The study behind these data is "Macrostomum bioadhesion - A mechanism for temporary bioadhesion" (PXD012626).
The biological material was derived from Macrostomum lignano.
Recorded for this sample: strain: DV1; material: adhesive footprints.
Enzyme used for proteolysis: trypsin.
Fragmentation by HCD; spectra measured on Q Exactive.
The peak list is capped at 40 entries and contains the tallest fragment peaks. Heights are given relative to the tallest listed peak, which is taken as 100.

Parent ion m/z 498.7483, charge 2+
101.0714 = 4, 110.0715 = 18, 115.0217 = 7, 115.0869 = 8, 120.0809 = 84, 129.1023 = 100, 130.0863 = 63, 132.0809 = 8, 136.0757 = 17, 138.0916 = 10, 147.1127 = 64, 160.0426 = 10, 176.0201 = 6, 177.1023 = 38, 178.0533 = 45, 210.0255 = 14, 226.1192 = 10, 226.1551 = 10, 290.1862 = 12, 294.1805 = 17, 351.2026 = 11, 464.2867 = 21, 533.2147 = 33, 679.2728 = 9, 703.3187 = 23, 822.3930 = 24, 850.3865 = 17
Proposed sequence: TC[+57.0215]RDLGFK - 98%
Elemental formula: C42H69N13O13S | Mass error: -3.8 ppm | Precursor neutral mass: 995.482 Da | Order not shown by the fragments: T1-D4
Explained peaks:
129.10 y1-H2O
120.08 imm. F
147.11 y1
130.09 y1-NH3
533.21 b4
822.39 a7
703.32 b6
464.29 y4
294.18 y2
850.39 b7
351.20 y3